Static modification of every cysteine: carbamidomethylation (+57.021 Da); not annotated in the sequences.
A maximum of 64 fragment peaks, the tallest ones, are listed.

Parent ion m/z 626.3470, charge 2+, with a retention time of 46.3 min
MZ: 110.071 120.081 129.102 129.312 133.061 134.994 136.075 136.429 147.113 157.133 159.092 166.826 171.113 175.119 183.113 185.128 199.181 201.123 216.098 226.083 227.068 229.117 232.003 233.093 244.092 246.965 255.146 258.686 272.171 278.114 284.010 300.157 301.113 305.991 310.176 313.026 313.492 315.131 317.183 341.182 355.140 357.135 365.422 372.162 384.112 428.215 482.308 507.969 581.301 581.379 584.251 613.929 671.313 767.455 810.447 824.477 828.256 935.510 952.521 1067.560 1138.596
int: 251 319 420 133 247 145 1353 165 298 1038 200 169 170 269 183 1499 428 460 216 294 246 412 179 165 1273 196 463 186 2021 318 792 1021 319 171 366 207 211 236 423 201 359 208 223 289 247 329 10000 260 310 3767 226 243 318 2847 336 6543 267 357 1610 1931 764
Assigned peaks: y1 +R = 175.119; y2 +P = 272.171; y4 +PL = 482.308; y5 +V = 581.379; y6 +W = 767.455; y7 +G = 824.477; y9 +DQ = 1067.560; y10 +A = 1138.596; b2 +LA = 185.128; b3 +D = 300.157; b4 +Q = 428.215; b6 +GW = 671.313; y2-NH3 = 255.146; y8-NH3 = 935.510; a2 = 157.133; internal DQ-CO = 216.098; internal DQ = 244.092; internal DQG = 301.113; internal ADQ = 315.131; imm(W) = 159.092
Peptide candidates:
1. LADQGWVPLPR, 99%
Mods: none | Elemental formula: C58H90N16O15 | Mass error: +1.8 ppm | Share of listed intensity explained: 72% | Bond coverage: 9 of 10

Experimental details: This one is from Homo sapiens. How were the ions fragmented? By HCD.